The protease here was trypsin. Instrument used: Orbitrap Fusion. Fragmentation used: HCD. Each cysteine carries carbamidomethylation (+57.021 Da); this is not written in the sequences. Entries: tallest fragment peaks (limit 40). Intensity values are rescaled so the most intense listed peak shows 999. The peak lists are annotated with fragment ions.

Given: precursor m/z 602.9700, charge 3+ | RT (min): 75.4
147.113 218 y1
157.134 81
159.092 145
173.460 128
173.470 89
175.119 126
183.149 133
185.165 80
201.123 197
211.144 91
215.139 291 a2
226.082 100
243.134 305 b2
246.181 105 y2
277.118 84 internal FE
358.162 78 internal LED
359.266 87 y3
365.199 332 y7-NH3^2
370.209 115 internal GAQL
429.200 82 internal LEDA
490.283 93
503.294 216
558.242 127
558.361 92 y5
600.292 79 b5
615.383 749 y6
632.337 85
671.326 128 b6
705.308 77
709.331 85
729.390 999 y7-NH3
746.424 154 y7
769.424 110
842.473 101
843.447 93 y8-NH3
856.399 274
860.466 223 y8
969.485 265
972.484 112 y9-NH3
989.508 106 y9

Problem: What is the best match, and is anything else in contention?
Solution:
1. IELEDAFENMGAQLVK 0.99

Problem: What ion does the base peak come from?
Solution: The signal at m/z 729.390 corresponds to y7-NH3, namely the last 7 residues (MGAQLVK), charge 1+ after loss of ammonia.